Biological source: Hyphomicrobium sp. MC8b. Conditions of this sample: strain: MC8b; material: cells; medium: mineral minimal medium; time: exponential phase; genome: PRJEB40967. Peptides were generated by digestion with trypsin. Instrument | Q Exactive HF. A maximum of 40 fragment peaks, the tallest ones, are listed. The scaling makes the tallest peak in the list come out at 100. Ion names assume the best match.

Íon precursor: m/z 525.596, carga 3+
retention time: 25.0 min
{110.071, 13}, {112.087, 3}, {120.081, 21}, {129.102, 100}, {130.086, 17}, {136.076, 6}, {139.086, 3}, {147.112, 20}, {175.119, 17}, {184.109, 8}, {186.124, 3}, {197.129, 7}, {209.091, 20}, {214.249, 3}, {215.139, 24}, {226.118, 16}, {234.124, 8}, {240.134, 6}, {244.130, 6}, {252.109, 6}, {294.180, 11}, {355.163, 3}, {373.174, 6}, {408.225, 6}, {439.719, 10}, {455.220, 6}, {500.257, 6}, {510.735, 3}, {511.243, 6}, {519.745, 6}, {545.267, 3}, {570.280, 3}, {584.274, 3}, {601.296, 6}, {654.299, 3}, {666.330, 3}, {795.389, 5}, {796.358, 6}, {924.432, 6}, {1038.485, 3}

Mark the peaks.
mz,ion
147.112,y1 +K
294.180,y2 +F
408.225,y3 +N
545.267,y8^2
666.330,y10^2 +EI
244.130,b2 +DK
373.174,b3 +E
584.274,b9^2
129.102,y1-H2O
130.086,y1-NH3
226.118,b2-H2O
355.163,b3-H2O
110.071,imm(H)
112.087,imm(R-NH3)
120.081,imm(F)

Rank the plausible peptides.
DKEISDRWHNFK - almost certain

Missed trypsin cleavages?
Number missed: 2, directly after K2 and R7.

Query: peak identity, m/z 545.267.
The ion y8^2 gives the peak at m/z 545.267; it corresponds to the last 8 residues (SDRWHNFK), charge 2+.